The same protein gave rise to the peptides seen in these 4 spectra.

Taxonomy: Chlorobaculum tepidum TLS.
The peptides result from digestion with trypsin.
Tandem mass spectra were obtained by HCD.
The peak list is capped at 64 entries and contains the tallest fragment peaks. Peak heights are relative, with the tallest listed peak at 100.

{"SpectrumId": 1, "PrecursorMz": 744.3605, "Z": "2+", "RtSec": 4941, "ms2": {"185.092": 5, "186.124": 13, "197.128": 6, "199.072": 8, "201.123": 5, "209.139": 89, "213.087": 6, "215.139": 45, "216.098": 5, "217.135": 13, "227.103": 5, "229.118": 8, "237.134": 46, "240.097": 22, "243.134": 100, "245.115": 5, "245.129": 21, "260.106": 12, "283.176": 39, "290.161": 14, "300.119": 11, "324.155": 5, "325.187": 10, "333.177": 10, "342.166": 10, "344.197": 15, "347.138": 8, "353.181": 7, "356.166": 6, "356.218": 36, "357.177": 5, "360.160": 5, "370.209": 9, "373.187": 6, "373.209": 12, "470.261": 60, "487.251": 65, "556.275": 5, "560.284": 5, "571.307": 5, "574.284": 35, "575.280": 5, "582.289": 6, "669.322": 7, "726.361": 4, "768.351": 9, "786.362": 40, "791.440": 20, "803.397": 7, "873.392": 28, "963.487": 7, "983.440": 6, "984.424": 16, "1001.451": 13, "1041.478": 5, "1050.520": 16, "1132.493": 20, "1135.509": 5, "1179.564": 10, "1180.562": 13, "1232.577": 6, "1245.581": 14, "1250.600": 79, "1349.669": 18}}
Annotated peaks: 333.177 = y3 +KGE, 574.284 = y6 +SPG, 786.362 = y8 +PD, 873.392 = y9 +S, 1132.493 = y11 +MQ, 1245.581 = y12 +L, 243.134 = b2 +IE, 356.218 = b3 +L, 1001.451 = b9, 556.275 = y6-H2O, 768.351 = y8-H2O, 983.440 = b9-H2O, 984.424 = b9-NH3, 215.139 = a2, 283.176 = int(PGK), 300.119 = int(SPD), 347.138 = int(MQS), 370.209 = int(SPGK), 373.187 = int(LMQ), 582.289 = int(PDSPGK)
Candidate: IELMQSPDSPGKGE
Probability: 0.90
Alternatives: -

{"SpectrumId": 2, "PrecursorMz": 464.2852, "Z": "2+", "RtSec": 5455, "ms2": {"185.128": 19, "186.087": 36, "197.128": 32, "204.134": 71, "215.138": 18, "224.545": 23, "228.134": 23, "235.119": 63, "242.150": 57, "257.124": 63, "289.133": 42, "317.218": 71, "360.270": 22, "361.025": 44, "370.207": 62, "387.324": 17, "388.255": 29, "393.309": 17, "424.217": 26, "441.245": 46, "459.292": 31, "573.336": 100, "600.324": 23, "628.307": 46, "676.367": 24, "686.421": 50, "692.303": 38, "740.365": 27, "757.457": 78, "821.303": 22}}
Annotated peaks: 204.134 = y2 +GK, 317.218 = y3 +I, 388.255 = y4 +A, 459.292 = y5 +A, 573.336 = y6 +N, 686.421 = y7 +I, 757.457 = y8 +A, 242.150 = b3 +GLA, 257.124 = int(NAA), 370.207 = int(AINA)
Candidate: GLAINAAIGK
Probability: 0.99
Alternatives: -

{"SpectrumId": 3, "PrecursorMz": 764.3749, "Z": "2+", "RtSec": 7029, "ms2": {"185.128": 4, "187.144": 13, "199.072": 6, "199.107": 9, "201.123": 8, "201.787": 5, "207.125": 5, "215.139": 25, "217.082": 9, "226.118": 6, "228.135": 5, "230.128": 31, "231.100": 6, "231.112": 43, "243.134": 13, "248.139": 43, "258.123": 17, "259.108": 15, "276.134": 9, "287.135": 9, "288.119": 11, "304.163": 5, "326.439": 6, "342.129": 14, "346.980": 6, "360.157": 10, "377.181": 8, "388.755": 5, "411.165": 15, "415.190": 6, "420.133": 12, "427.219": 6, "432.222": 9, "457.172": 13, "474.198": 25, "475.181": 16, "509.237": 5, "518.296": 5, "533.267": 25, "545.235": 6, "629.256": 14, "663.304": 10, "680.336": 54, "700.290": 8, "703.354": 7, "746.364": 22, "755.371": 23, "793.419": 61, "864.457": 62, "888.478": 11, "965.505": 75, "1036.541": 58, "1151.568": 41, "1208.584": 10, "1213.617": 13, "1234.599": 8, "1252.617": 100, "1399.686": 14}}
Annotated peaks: 304.163 = y2 +ER, 432.222 = y3 +Q, 533.267 = y4 +T, 680.336 = y5 +F, 793.419 = y6 +I, 864.457 = y7 +A, 965.505 = y8 +T, 1036.541 = y9 +A, 1151.568 = y10 +D, 1252.617 = y11 +T, 1399.686 = y12 +F, 276.134 = b2 +QF, 377.181 = b3 +T, 287.135 = y2-NH3, 415.190 = y3-NH3, 663.304 = y5-NH3, 1234.599 = y11-H2O, 258.123 = b2-H2O, 259.108 = b2-NH3, 360.157 = b3-NH3, 474.198 = b4-H2O, 475.181 = b4-NH3, 545.235 = b5-H2O, 248.139 = a2, 755.371 = p-H2O++, 185.128 = int(AI), 199.072 = int(TD-H2O), 217.082 = int(TD), 288.119 = int(TDA)
Candidate: QFTDATAIFTQER
Probability: 0.99
Alternatives: -

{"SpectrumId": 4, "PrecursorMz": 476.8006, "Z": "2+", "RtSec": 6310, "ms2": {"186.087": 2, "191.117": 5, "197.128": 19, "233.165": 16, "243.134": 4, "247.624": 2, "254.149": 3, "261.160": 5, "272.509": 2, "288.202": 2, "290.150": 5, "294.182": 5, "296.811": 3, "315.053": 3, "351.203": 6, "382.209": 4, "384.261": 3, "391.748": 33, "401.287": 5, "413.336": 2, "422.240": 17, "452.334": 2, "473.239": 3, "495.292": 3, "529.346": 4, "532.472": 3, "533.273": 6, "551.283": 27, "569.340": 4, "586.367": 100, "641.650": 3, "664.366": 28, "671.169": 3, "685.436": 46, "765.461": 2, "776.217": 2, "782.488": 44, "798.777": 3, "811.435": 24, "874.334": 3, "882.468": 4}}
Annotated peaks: 288.202 = y2 +IR, 401.287 = y3 +I, 529.346 = y4 +Q, 586.367 = y5 +G, 685.436 = y6 +V, 782.488 = y7 +P, 391.748 = y7++, 384.261 = y3-NH3, 569.340 = y5-NH3, 765.461 = y7-NH3, 186.087 = int(GQ), 197.128 = int(PV), 254.149 = int(PVG), 382.209 = int(PVGQ), 495.292 = int(PVGQI)
Candidate: GIPVGQIIR
Probability: 0.99
Alternatives: -
Apparently also in the isolation window: AAFLEAGFK (2+), giving 290.150 = b3, 294.182 = y2, 351.203 = y3, 422.240 = y4, 551.283 = y5, 664.366 = y6, 811.435 = y7, 882.468 = y8

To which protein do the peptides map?
Cell shape-determining protein MreC (CT0568, Q8KEW4).

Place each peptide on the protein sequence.
GLAINAAIGK (51-60), QFTDATAIFTQER (61-73), GIPVGQIIR (231-239), IELMQSPDSPGKGE (275-288).

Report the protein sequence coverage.
Residue count: 46 covered of 288 total (16%).